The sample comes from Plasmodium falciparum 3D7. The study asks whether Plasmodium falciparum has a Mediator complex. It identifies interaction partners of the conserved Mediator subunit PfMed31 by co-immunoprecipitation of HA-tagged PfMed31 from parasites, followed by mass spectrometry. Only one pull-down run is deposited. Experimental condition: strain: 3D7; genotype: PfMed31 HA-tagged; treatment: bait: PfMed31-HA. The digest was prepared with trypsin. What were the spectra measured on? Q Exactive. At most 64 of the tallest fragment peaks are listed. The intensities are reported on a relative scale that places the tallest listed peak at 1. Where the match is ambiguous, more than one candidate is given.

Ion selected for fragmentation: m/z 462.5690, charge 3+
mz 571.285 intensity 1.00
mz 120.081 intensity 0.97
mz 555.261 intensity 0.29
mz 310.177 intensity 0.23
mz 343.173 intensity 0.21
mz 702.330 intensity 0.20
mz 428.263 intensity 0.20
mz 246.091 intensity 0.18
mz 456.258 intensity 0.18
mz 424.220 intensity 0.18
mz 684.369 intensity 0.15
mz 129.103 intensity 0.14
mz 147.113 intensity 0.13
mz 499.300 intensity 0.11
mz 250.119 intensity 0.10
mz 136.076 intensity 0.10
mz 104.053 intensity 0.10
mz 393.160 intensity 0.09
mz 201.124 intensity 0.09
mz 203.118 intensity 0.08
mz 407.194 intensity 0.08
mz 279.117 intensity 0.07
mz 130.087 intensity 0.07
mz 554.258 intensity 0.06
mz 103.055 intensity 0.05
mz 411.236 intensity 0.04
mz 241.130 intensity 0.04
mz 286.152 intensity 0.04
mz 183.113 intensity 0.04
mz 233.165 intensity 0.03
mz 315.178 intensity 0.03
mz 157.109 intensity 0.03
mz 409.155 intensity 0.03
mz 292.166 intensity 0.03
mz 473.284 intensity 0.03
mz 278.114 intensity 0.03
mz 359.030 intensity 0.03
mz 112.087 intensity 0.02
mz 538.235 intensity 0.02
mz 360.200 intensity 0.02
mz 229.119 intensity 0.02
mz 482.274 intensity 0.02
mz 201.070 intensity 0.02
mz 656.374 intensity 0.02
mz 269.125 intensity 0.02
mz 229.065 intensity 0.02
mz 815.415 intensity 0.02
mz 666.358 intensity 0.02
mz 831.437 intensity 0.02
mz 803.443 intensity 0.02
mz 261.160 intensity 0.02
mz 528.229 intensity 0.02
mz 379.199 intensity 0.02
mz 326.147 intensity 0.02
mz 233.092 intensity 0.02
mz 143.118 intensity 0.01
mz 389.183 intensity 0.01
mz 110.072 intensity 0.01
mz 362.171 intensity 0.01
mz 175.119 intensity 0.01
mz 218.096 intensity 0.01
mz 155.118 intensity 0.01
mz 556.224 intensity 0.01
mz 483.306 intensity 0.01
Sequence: REGIDLFMNYK
Assignment confidence: confident
Mods: none
Molecular formula: C62H96N16O18S
Error: +3.1 ppm
Explained intensity: 89%
Protein's organism: Plasmodium falciparum
Neutral mass: 1384.685 Da
Order taken from the database: R1-E2
What each peak is: imm M = 104.05; imm R-NH3 = 112.09; imm F = 120.08; y1-H2O = 129.10; y1-NH3 = 130.09; imm Y = 136.08; y1 = 147.11; int. ID-CO = 201.12; int. MN-CO = 218.10; int. ID = 229.12; int. LF-CO = 233.17; int. MN = 246.09; int. NY-CO = 250.12; int. LF = 261.16; b2-NH3 = 269.13; int. NY = 278.11; int. FM = 279.12; b2 = 286.15; y2-H2O = 292.17; y2 = 310.18; a3 = 315.18; b3-NH3 = 326.15; b3 = 343.17; int. FMN = 393.16; y3-NH3 = 407.19; int. MNY = 409.16; y3 = 424.22; a4 = 428.26; b4 = 456.26; y4-NH3 = 538.24; b5-NH3 = 554.26; y4 = 555.26; int. FMNY = 556.22; b5 = 571.29; a6 = 656.37; b6-H2O = 666.36; b6 = 684.37; y5 = 702.33; a7 = 803.44; y6 = 815.42; b7 = 831.44